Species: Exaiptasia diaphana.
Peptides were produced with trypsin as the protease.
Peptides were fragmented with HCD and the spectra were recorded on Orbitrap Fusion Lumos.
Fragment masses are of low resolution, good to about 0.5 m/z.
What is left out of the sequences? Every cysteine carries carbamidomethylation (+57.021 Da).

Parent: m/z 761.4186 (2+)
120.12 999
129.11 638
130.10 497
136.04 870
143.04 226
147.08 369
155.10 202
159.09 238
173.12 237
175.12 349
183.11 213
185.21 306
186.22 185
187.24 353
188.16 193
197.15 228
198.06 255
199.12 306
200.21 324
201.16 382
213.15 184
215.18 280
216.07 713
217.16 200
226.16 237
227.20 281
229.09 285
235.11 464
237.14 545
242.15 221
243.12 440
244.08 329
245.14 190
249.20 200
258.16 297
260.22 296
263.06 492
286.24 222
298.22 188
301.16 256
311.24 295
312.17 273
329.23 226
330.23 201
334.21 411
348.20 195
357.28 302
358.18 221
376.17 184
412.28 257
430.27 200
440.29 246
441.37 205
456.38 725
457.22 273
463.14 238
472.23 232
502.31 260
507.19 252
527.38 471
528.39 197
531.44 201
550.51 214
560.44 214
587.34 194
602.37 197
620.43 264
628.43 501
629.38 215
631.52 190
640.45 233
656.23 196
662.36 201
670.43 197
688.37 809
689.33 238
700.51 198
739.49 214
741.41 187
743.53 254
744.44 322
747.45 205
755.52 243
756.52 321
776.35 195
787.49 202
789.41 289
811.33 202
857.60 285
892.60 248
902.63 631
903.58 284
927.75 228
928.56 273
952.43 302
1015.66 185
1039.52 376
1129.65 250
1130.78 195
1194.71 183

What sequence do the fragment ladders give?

The neutral mass calculated from the precursor m/z 761.4186 and charge 2+ is 1520.823 Da.

In the y series, reading runs from the C-terminus and begins at water plus a proton (19.018):
y1 147.08: +128.06 = K/Q
y2 260.22: +113.14 = L/I
y4 456.38: +196.16 = a gap that could be P + V
y5 527.38: +71.00 = A
y6 640.45: +113.07 = L/I
y7 755.52: +115.07 = D
y8 902.63: +147.11 = F
y9 1015.66: +113.03 = L/I
y10 1129.65: +113.99 = N
Step from the final y ion to the whole peptide (MH+): 392.18 = an unassigned stretch

Series: b; read from: N-terminus; start: a proton (1.007):
b ion 507.19: +506.18 = an unassigned stretch
b ion 620.43: +113.24 = L/I

From these steps alone: {392.18}NLFDLA{196.16}L(K/Q). L = Leu or Ile.

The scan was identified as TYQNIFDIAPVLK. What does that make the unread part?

The gap of 392.18 is TYQ, calculated 392.170.
The gap of 196.16 is PV, calculated 196.121.
Whole peptide: calculated 1520.824 Da, measured 1520.823.

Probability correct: 99%
Matched peaks:
mz,ion
147.08,y1 +K
260.22,y2 +L
456.38,y4 +PV
527.38,y5 +A
640.45,y6 +I
755.52,y7 +D
902.63,y8 +F
1015.66,y9 +I
1129.65,y10 +N
507.19,b4
620.43,b5 +I
129.11,y1-H2O
242.15,y2-H2O
376.17,b3-NH3
602.37,b5-H2O
237.14,a2
120.12,imm. F
136.04,imm. Y
457.22,y4 iso1
528.39,y5 iso1
903.58,y8 iso1
1130.78,y10 iso1